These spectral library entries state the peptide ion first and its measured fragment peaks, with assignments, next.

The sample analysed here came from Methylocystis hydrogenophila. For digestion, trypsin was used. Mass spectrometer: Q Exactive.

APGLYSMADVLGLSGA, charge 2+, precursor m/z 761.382
110.072;8 / 117.066;8 = internal SG-CO / 120.081;30 / 129.102;15 / 136.076;27 = immonium Y
141.102;8 = a2 / 143.118;29 = internal GL-CO / 145.061;86 = internal SG / 147.076;41 = y2 / 157.133;7
169.097;8 = b2 / 169.134;15 / 171.113;43 = internal GL / 173.129;22 = internal LS-CO / 175.119;21
183.149;8 / 185.092;16 / 185.165;8 = internal VL-CO / 189.087;8 / 197.129;8
201.124;27 = internal LS / 203.102;7 / 213.159;7 = internal VL / 234.109;100 = y3 / 240.135;14 = internal GLS-H2O
258.145;26 = internal GLS / 268.166;16 = internal PGL / 284.160;9 / 291.167;7 / 311.207;8
386.203;15 = y5-H2O / 403.235;8 / 404.211;7 = y5 / 431.228;19 = internal PGLY / 453.707;8
474.272;7 = a5 / 502.267;15 = b5 / 503.239;25 / 517.293;8 = y6 / 559.778;19
574.295;7 / 588.295;7 / 672.367;17 / 720.332;27 = b7 / 791.375;9 = b8
817.355;8 / 835.366;26 / 859.452;7 / 886.461;19 / 887.476;11
906.403;68 = b9 / 960.471;7 / 977.477;16 = a10 / 987.452;21 = b10-H2O / 1004.491;7
1005.471;93 = b10 / 1039.619;14 / 1047.518;16 / 1105.549;8 / 1118.557;7 = b11
1157.553;16 / 1175.579;70 = b12 / 1219.585;8 / 1288.656;7 = b13
ID confidence: very high, 99%

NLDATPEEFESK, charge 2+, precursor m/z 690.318
104.053;2 / 110.072;3 / 129.102;5 = y1-H2O / 141.102;4 / 147.113;3 = y1
155.118;10 / 173.092;2 = internal AT / 175.119;3 / 183.113;15 / 187.072;3 = internal DA
199.180;8 / 200.140;100 = a2 / 201.124;2 = internal LD-CO / 211.108;9 = b2-NH3 / 227.103;4 = internal PE
227.176;3 / 228.134;44 = b2 / 229.117;3 = internal LD / 234.145;7 = y2 / 262.086;2
270.109;3 = internal DAT-H2O / 284.125;4 / 288.119;4 = internal DAT / 300.156;2 = internal LDA / 308.124;3
309.108;2 / 325.151;3 = b3-H2O / 326.134;6 = b3-NH3 / 343.162;17 = b3 / 345.177;3 = y3-H2O
356.145;9 = internal PEE / 363.187;4 = y3 / 383.192;2 / 397.173;2 = b4-NH3 / 411.188;2
414.199;6 = b4 / 433.200;4 = y7^2 / 470.223;2 / 475.218;2 / 497.235;2 = b5-H2O
498.221;2 = b5-NH3 / 503.211;5 = internal PEEF / 510.256;11 = y4 / 515.248;4 = b5 / 604.265;3
629.282;3 / 632.257;9 = internal PEEFE / 639.299;8 = y5 / 681.332;2 / 719.288;4 = internal PEEFES
768.337;2 = y6 / 780.400;2 / 847.381;4 = y7-H2O / 865.394;70 = y7 / 908.457;2
922.428;2 / 948.437;2 = y8-H2O / 966.443;22 = y8 / 1019.473;5 = y9-H2O / 1023.481;4
1037.480;17 = y9 / 1134.502;8 = y10-H2O / 1152.509;50 = y10 / 1275.578;5
ID confidence: very high, 99%